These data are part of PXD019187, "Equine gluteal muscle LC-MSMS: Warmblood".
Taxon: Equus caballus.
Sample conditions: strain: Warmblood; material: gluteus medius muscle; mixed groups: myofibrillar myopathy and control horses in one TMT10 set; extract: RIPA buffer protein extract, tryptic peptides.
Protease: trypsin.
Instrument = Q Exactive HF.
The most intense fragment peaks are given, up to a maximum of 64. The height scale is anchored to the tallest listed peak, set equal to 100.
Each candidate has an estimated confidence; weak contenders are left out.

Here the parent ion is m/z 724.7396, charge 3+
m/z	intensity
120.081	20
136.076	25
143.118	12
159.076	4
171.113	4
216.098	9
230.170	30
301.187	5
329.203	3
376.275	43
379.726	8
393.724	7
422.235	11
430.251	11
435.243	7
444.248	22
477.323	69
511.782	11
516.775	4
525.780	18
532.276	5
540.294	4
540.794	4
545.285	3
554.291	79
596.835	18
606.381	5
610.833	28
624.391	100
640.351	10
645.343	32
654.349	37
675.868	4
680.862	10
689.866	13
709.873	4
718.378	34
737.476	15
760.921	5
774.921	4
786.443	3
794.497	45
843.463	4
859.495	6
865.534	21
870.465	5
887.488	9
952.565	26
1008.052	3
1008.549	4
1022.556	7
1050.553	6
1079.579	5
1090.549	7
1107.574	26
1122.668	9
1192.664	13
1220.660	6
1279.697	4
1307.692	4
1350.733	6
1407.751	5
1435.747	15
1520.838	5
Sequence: [+229.1629]-RANNTTYGLSAGIFTK[+229.1629]
Assignment confidence: near certain, 99%
Mods: a TMT 6/10/11-plex tag on the N-terminus and a TMT 6/10/11-plex tag on K16
Molecular formula: C91[13C]8H160N24[15N]2O28
Monoisotopic mass: 2171.2104 Da
Error: -6.2 ppm
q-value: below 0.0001
Organism: Equus caballus
Order not shown by the fragments: R1-T5
Fragment assignments: 624.391 (y3), 554.291 (b8²⁺), 477.323 (y2), 794.497 (y5), 376.275 (y1), 654.349 (b10²⁺), 718.378 (b12²⁺), 645.343 (b10-H2O²⁺), 230.170 (intact tag), 610.833 (b9²⁺), 1107.574 (b8), 952.565 (y7), 136.076 (imm. Y), 444.248 (b6²⁺), 865.534 (y6), 120.081 (imm. F), 525.780 (b7²⁺), 1435.747 (b12), 737.476 (y4), 1192.664 (a9), 689.866 (b11²⁺), 143.118 (internal GL-CO), 680.862 (b11-H2O²⁺), 887.488 (b6), 216.098 (internal NT), 1122.668 (y9), 435.243 (b6-H2O²⁺), 1022.556 (a7), 393.724 (b5²⁺), 1090.549 (b8-NH3), 1220.660 (b9), 859.495 (a6), 1050.553 (b7), 1407.751 (a12), 1079.579 (a8), 606.381 (y3-H2O), 870.465 (b6-NH3), 774.921 (b13²⁺), 516.775 (b7-H2O²⁺), 159.076 (internal SA), 1279.697 (a10), 171.113 (internal GL), 1307.692 (b10), 786.443 (b5), 545.285 (b8-H2O²⁺)